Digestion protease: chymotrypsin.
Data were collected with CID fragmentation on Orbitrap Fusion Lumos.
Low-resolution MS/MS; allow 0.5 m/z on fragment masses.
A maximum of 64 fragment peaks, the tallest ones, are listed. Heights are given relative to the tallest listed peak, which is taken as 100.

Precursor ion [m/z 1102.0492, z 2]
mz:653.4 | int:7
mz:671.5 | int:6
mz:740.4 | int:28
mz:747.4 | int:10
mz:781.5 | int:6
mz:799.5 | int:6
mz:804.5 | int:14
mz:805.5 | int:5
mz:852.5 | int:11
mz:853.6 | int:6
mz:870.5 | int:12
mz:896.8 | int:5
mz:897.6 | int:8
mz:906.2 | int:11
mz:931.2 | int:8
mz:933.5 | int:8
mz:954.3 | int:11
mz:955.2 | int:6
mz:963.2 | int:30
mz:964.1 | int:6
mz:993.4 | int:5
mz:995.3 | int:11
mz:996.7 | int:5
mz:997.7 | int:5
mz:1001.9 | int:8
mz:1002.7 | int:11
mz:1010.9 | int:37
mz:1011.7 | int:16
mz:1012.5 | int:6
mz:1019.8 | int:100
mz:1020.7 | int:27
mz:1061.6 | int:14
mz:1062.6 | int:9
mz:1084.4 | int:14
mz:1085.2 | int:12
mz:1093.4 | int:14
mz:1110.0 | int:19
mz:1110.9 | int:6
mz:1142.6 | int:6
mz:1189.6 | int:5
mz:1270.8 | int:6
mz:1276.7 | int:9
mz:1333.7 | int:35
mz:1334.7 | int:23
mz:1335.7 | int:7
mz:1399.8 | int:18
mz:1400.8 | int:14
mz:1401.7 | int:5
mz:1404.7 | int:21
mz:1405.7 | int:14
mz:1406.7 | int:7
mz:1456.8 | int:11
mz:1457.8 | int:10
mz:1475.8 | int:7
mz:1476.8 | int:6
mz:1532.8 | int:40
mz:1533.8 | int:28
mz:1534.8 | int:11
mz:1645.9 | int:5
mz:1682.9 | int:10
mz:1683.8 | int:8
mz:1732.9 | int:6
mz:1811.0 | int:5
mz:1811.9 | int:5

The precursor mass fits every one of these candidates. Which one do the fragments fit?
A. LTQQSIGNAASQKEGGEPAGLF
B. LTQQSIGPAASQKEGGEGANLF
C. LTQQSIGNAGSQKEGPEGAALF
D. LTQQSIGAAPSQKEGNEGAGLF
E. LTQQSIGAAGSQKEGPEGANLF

E
Ion matches (b and y): 11 for A, 14 for B, 9 for C, 14 for D and 26 for E.

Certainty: 0.99
Explained peaks:
- 653.4: b6-18
- 671.5: b6
- 747.4: y7
- 781.5: b8-18
- 799.5: b8
- 804.5: y8
- 805.5: y8 iso1
- 852.5: b9-18
- 870.5: b9
- 906.2: b19(2+)
- 931.2: y19(2+)
- 933.5: y9
- 963.2: b20(2+)
- 995.3: y20(2+)
- 997.7: b11-17
- 1019.8: b21(2+)
- 1061.6: y10
- 1062.6: y10 iso1
- 1093.4: precursor-18(2+)
- 1142.6: b12
- 1189.6: y11
- 1270.8: b13
- 1276.7: y12
- 1333.7: y13
- 1334.7: y13 iso1
- 1399.8: b14
- 1400.8: b14 iso1
- 1404.7: y14
- 1405.7: y14 iso1
- 1456.8: b15
- 1475.8: y15
- 1476.8: y15 iso1
- 1532.8: y16
- 1533.8: y16 iso1
- 1645.9: y17
- 1682.9: b17
- 1683.8: b17 iso1
- 1732.9: y18
- 1811.0: b19
- 1811.9: b19 iso1